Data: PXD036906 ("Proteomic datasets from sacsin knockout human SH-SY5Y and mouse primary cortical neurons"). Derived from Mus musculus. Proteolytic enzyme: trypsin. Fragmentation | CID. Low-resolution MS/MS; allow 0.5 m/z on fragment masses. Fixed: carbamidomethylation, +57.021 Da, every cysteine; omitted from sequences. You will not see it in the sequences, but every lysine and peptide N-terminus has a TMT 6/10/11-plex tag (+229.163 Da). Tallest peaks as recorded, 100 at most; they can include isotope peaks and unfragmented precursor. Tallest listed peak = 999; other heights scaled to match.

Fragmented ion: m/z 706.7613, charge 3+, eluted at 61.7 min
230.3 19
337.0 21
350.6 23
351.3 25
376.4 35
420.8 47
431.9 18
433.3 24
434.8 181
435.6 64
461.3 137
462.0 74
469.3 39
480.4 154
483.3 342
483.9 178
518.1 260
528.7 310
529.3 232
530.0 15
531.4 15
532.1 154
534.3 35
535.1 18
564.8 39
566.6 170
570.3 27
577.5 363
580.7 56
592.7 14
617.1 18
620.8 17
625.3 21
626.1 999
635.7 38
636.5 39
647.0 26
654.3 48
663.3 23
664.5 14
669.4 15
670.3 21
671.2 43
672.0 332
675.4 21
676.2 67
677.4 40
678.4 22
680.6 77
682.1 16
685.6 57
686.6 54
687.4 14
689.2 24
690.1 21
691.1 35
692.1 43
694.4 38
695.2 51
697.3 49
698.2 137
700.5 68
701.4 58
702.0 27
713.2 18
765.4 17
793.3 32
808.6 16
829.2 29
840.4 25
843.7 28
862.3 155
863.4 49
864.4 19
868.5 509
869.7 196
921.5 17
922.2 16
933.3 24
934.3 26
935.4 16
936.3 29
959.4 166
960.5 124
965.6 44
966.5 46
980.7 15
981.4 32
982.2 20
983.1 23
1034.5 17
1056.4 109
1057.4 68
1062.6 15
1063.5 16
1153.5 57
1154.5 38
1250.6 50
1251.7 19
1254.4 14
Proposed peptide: LKPAPPPPPACTGK
Certainty: very strong, 99%
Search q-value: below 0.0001; Source protein: Tyrosine-protein kinase ABL1 (Abl1, P00520); Species: Mus musculus; Observed mass: 2117.262 Da; Stretches of unproven order: L1-K2, P3-A4, P9-A10, G13-K14
Interpreted peaks: 350.6 is b2 2+; 433.3 is y2; 434.8 is b4 2+; 480.4 is y7 2+; 483.3 is b5 2+; 528.7 is y8 2+; 532.1 is b6 2+; 534.3 is y3; 577.5 is y9 2+; 626.1 is y10 2+; 694.4 is y4; 700.5 is b2; 862.3 is y6; 863.4 is y6 13C; 868.5 is b4; 869.7 is b4 13C; 959.4 is y7; 960.5 is y7 13C; 965.6 is b5; 1056.4 is y8; 1057.4 is y8 13C; 1153.5 is y9; 1154.5 is y9 13C; 1250.6 is y10; 1251.7 is y10 13C